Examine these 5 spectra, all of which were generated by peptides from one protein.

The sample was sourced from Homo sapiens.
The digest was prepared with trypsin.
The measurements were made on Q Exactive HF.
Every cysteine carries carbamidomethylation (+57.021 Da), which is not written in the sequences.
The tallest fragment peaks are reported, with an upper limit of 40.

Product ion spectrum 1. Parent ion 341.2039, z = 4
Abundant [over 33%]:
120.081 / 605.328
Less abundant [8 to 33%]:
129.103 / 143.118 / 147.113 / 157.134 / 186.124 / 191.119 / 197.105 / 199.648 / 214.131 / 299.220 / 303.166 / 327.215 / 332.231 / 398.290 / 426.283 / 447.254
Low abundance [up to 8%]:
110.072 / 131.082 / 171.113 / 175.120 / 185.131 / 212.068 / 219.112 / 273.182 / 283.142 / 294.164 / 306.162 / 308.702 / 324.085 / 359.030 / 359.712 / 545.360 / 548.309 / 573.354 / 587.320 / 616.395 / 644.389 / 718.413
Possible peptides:
1. GRLVFALGTDGKK - 99%
Fragment assignments:
ion	m/z
imm(F)	120.081
y1-18	129.103
internal LG-28	143.118
y1	147.113
internal AL-28	157.134
internal LG	171.113
internal AL	185.131
internal GK	186.124
internal FA-28	191.119
b2-17	197.105
b2	214.131
internal FA	219.112
y6-18^2	294.164
a3	299.220
y6^2	303.166
b3	327.215
y3	332.231
y7^2	359.712
a4	398.290
b4	426.283
y4	447.254
a5	545.360
y5	548.309
b5	573.354
y6-18	587.320
y6	605.328
a6	616.395
b6	644.389
y7	718.413

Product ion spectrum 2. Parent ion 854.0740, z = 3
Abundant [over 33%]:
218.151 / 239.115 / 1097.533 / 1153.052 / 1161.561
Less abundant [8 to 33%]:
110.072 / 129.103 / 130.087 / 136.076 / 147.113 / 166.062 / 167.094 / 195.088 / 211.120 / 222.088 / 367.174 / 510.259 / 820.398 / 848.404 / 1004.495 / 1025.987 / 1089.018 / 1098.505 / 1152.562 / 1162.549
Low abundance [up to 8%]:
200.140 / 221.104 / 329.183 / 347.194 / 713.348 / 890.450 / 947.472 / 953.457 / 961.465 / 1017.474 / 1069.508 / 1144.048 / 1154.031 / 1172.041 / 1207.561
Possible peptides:
1. THQGENNGLANSIRDSLNEYEAK - 99%
Fragment assignments:
ion	m/z
imm(H)	110.072
y1-18	129.103
y1-17	130.087
imm(Y)	136.076
y1	147.113
y2-18	200.140
a2	211.120
y2	218.151
b2-18	221.104
b2	239.115
y3-18	329.183
y3	347.194
b3	367.174
y4	510.259
y22^3	820.398
parent-17^3	848.404
y16^2	890.450
y17^2	947.472
y8	953.457
b18^2	961.465
y18^2	1004.495
b19-17^2	1017.474
b19^2	1025.987
y20-17^2	1089.018
y20^2	1097.533
b20-18^2	1098.505
y21-18^2	1152.562
y21-17^2	1153.052
y21^2	1161.561
b21^2	1172.041
b22^2	1207.561

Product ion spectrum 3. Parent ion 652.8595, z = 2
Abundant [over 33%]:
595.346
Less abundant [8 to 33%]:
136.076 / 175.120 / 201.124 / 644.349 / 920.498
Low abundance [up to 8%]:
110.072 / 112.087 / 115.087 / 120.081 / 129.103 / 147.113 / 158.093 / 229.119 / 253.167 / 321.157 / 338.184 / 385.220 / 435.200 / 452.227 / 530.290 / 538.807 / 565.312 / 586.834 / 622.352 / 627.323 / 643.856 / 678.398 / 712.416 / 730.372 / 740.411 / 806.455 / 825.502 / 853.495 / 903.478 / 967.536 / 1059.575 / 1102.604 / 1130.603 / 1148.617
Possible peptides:
1. DLRNQLLNYR - 99%
Fragment assignments:
ion	m/z
imm(R-17)	112.087
imm(Y)	136.076
y1-17	158.093
y1	175.120
a2	201.124
b2	229.119
y2-17	321.157
y2	338.184
b3	385.220
y3-17	435.200
y3	452.227
y8-17^2	530.290
y8^2	538.807
y4	565.312
y9-17^2	586.834
y9^2	595.346
b5	627.323
parent-18^2	643.856
parent-17^2	644.349
y5	678.398
a6	712.416
b6	740.411
y6	806.455
a7	825.502
b7	853.495
y7-17	903.478
y7	920.498
b8	967.536
y8-17	1059.575
a9	1102.604
b9	1130.603

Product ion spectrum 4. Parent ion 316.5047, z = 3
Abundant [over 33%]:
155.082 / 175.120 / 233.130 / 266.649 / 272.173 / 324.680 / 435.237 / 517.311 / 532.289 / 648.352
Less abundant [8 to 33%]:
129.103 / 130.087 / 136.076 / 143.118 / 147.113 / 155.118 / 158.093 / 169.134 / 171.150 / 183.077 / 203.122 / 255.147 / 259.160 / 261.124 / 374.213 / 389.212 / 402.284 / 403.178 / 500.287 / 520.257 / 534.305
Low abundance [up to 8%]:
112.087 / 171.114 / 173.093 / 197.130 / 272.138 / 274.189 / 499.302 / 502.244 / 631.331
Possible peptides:
1. EAVMDRVK - 99%
Fragment assignments:
ion	m/z
imm(R-17)	112.087
y1-18	129.103
y1-17	130.087
y1	147.113
a2	173.093
b2-18	183.077
y4^2	259.160
y5^2	324.680
y6^2	374.213
y3	402.284
internal MDR	403.178
y4-18	499.302
y4-17	500.287
internal VMDR	502.244
y4	517.311
y5-17	631.331
y5	648.352

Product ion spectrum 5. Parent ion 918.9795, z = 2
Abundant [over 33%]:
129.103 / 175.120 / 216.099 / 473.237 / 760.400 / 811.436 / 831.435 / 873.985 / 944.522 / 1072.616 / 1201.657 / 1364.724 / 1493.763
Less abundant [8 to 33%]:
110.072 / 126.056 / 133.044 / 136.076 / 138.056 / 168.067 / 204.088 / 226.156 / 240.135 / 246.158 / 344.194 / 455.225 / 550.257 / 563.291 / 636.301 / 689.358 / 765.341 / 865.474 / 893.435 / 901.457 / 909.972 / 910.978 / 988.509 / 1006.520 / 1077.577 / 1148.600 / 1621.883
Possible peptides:
1. SQKEYEKLAASLNEAR - 99%
Fragment assignments:
ion	m/z
imm(Y)	136.076
y1	175.120
b2	216.099
y2	246.158
b3	344.194
b4-18	455.225
b4	473.237
internal KEYE	550.257
b5	636.301
y6	689.358
y7	760.400
b6	765.341
y14^2	811.436
y8	831.435
b7	893.435
parent-18^2	909.972
y9	944.522
b8-18	988.509
b8	1006.520
y10	1072.616
b10	1148.600
y11	1201.657
y12	1364.724
y13	1493.763

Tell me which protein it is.
Laminin subunit alpha-3 (LAMA3, Q16787).